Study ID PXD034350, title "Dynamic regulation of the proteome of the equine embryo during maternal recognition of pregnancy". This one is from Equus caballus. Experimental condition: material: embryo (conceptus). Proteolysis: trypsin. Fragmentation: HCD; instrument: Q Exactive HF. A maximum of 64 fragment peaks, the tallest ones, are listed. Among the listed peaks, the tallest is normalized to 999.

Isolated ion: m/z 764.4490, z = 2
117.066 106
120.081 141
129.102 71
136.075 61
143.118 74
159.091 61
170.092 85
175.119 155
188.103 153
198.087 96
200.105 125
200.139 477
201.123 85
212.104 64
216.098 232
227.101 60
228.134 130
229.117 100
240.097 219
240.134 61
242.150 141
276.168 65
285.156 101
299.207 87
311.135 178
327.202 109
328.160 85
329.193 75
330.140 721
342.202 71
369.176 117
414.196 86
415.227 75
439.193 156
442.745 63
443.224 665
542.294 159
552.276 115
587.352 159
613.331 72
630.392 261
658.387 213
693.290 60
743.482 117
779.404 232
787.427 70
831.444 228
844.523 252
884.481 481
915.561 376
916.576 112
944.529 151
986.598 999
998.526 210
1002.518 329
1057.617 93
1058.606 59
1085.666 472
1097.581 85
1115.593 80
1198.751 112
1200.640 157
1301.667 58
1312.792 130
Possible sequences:
1) (cam)-SANLVAATLGAILTR (more likely than not)
Measured neutral mass: 1526.883 Da
Fragment matches:
986.598: y10
330.140: b3
443.224: b4
200.139: internal-NL-CO
1085.666: y11
915.561: y9
630.392: y6
844.523: y8
216.098: b2
542.294: b5
175.119: y1
188.103: a2
242.150: internal-VAA
1312.792: y13
228.134: internal-NL
743.482: y7
1198.751: y12
327.202: internal-NLV
117.066: a1
198.087: b2-H2O
415.227: a4
613.331: b6
276.168: y2